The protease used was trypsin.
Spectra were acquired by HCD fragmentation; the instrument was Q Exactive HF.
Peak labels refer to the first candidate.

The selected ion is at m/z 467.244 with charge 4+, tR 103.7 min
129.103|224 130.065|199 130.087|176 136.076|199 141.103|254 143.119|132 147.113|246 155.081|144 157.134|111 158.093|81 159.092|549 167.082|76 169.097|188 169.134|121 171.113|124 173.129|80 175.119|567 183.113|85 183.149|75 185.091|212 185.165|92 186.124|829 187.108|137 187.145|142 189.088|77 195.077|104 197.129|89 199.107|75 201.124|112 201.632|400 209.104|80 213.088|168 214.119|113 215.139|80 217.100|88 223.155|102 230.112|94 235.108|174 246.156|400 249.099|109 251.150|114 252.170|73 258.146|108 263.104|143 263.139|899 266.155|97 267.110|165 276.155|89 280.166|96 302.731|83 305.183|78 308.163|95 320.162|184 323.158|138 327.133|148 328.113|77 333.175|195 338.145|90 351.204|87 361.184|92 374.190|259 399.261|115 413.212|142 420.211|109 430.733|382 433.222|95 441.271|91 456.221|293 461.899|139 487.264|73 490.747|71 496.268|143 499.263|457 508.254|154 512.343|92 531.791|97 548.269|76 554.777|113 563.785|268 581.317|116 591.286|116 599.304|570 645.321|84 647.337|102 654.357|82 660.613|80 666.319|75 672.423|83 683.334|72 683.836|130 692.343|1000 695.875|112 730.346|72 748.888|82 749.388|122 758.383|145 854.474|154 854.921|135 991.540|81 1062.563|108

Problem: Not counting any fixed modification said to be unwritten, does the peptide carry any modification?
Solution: No modifications to list.

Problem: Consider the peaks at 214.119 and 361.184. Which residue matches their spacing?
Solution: Subtraction gives 147.065, which matches the residue mass of phenylalanine (F) (147.068).

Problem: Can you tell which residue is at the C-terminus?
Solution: K, lysine.

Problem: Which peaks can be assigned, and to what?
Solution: 147.113 = y1 +K | 276.155 = y2 +E | 413.212 = y3 +H | 654.357 = y5 +LQ | 854.474 = y7 +SL | 991.540 = y8 +H | 496.268 = y8++ | 1062.563 = y9 +A | 531.791 = y9++ | 581.317 = y10++ +V | 695.875 = y12++ +TQ | 214.119 = b2 +NV | 361.184 = b3 +F | 129.103 = y1-H2O | 130.087 = y1-NH3 | 258.146 = y2-H2O | 130.065 = y2-NH3++ | 487.264 = y8-H2O++ | 186.124 = a2

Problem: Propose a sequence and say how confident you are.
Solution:
  NVFDTQVAHSLLQHEK [secure]

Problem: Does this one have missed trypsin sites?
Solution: It has none.

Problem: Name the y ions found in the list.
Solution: y1, y2, y3, y5, y7, y8, y9, y10 and y12.

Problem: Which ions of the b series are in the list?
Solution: b2 and b3.

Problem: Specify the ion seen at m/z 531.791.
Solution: m/z 531.791 is identified as y9++, representing the last 9 residues (AHSLLQHEK), charge 2+.